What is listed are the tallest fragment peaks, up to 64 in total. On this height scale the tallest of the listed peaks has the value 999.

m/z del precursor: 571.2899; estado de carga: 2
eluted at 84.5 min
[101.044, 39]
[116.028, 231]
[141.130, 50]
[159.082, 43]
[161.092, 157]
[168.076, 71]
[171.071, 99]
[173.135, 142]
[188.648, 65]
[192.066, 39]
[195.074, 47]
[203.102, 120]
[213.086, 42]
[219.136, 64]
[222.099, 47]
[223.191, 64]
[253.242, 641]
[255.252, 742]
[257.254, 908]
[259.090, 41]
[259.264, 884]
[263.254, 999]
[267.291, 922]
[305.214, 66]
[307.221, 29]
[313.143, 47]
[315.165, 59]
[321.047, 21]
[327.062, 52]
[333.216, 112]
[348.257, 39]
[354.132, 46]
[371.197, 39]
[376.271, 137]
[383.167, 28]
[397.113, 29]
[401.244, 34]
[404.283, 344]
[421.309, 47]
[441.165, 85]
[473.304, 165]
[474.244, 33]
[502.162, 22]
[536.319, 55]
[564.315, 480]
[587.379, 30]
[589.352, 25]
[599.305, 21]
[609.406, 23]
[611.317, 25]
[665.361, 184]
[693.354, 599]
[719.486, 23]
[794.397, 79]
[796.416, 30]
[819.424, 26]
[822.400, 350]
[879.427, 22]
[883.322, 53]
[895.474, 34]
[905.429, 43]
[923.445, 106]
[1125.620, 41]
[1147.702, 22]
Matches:
1) (+304.21)-VC(+57.02)EETSL - highly likely, 95%
Formula: C41[13C]7H81N9[15N]2O18S
Calculated monoisotopic mass: 1140.5657 Da
Matched intensity: 23%
Bond coverage: 5 of 6
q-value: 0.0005
Protein match: OTU deubiquitinase with linear linkage specificity (Otulin, A0A8C2QEZ1)
Protein positions: 339-345
Precursor neutral mass: 1140.565 Da
Peak labels:
b_3	693.354
b_2	564.315
b_4	822.400
b_1	404.283
a_3	665.361
b_5	923.445
intact tag	305.214
y_2	219.136
a_2	536.319
b_5-18	905.429

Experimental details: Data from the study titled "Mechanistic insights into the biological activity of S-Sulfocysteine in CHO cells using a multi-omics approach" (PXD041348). Sample species: Cricetulus griseus. Conditions of this sample: run type: fraction series; strain: CHO-K1 GS; material: cells; extract: tryptic peptides, high pH reversed-phase fraction; fraction: fraction 1. Cleavage enzyme: trypsin. Instrument | timsTOF Pro.